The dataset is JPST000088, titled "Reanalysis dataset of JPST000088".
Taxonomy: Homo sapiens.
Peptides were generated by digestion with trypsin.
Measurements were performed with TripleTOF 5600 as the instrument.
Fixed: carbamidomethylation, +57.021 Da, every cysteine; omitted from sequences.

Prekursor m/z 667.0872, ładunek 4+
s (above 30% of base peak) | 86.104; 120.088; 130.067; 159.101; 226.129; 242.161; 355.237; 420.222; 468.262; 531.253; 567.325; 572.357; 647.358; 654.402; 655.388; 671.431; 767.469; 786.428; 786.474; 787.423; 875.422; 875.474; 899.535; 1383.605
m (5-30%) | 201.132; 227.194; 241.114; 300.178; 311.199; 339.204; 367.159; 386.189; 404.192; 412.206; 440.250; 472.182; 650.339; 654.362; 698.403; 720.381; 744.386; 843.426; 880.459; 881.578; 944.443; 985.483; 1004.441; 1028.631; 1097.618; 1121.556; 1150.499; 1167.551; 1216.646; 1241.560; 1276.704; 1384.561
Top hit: IQLLEGLLESWSEYENNVQCLK (very likely)
Precursor error: +3.4 ppm; Cleavages seen: 6 of 21; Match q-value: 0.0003; Source protein: Nesprin-1 (SYNE1, Q8NF91); Protein positions: 7014-7035; Taxon: Homo sapiens
Fragment assignments:
420.222,y3 +CLK
647.358,y5 +VQ
1167.551,y9
1383.605,y11 +SE
355.237,b3 +IQL
767.469,b7
531.253,y4-NH3